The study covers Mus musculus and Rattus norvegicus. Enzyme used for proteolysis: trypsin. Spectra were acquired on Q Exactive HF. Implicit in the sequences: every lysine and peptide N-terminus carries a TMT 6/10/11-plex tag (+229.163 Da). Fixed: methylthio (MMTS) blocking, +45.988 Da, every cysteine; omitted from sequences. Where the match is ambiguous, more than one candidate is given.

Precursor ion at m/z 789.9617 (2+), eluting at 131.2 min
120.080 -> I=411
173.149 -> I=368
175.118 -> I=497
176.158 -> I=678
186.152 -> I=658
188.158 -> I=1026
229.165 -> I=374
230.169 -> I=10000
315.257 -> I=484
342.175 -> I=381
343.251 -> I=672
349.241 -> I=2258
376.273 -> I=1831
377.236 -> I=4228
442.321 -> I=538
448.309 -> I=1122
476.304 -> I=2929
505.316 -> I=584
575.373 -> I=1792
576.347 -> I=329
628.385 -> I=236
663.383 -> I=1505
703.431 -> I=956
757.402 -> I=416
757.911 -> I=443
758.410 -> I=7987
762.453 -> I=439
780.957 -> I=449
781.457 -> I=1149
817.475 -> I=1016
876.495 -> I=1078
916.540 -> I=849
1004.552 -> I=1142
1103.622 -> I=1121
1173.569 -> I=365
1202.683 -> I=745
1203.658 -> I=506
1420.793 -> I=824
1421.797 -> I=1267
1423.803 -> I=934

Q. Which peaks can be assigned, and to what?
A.
376.27: y1 +K
505.32: y2 +Q[+0.9840]
576.35: y3 +A
663.38: y4 +S
762.45: y5 +V
876.50: y6 +N
1004.55: y7 +Q
1103.62: y8 +V
1202.68: y9 +V
377.24: b1 +F
476.30: b2 +V
575.37: b3 +V
703.43: b4 +Q
817.48: b5 +N
916.54: b6 +V
1203.66: b9 +SAQ[+0.9840]
349.24: a1
448.31: a2
780.96: parent-H2O++
781.46: parent-NH3++
342.18: internal-VQN
120.08: imm(F)
230.17: tag ion

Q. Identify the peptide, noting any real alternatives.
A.
1. FVVQNVSAQ[+0.9840]K (0.99)

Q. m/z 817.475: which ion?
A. m/z 817.475 is identified as b5, representing the first 5 residues (FVVQN), charge 1+.